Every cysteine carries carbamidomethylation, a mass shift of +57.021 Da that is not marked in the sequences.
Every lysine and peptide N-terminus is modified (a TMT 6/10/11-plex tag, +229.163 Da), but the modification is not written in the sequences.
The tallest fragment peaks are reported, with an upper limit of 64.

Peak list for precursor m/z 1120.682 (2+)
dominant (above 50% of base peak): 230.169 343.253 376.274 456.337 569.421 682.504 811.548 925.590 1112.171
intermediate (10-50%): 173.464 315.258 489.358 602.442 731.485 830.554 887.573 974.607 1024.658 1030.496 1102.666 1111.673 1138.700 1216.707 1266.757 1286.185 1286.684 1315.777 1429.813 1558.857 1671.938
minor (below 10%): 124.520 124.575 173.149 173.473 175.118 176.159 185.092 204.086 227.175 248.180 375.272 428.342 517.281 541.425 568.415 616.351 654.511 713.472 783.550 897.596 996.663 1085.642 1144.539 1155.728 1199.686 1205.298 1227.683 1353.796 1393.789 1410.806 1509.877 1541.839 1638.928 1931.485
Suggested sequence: ILLLENVNQSGVEILK [high]
Formula: C96[13C]8H180N22[15N]2O29 | Calculated mass: 2239.3557 Da | Intensity explained: 88% | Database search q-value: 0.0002 | Protein match: 2-oxoglutarate reductase (CTHT_0028080, G0S7G7) | Position in protein: 68-83 | Taxon: Chaetomium thermophilum | Observed mass: 2239.349 Da | Stretches of unproven order: none
Marked peaks: 227.175 -> int. LL; 230.169 -> whole tag; 315.258 -> a1; 343.253 -> b1; 376.274 -> y1; 428.342 -> a2; 456.337 -> b2; 489.358 -> y2; 541.425 -> a3; 569.421 -> b3; 602.442 -> y3; 654.511 -> a4; 682.504 -> b4; 713.472 -> y4-H2O; 731.485 -> y4; 783.550 -> a5; 811.548 -> b5; 830.554 -> y5; 887.573 -> y6; 897.596 -> a6; 925.590 -> b6; 974.607 -> y7; 996.663 -> a7; 1024.658 -> b7; 1085.642 -> y8-NH3; 1102.666 -> y8; 1111.673 -> precursor-H2O++; 1112.171 -> precursor-NH3++; 1138.700 -> b8; 1199.686 -> y9-NH3; 1216.707 -> y9; 1266.757 -> b9; 1315.777 -> y10; 1353.796 -> b10; 1393.789 -> b11-NH3; 1410.806 -> b11; 1429.813 -> y11; 1509.877 -> b12; 1541.839 -> y12-NH3; 1558.857 -> y12; 1638.928 -> b13; 1671.938 -> y13

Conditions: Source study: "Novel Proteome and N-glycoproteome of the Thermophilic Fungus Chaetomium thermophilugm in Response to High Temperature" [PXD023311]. Taxon: Thermochaetoides thermophila. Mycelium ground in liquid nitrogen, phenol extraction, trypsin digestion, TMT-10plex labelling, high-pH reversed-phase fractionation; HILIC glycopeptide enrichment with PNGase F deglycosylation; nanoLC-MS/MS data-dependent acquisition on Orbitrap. The sample: strain: CGMCC 3.17990; material: mycelium; medium: CCM medium; time: 3 days growth; temperature: 30, 50 and 55 °C mixed in one TMT set; fraction: 14. Peptides were generated by digestion with trypsin. Acquisition: HCD on Q Exactive Plus.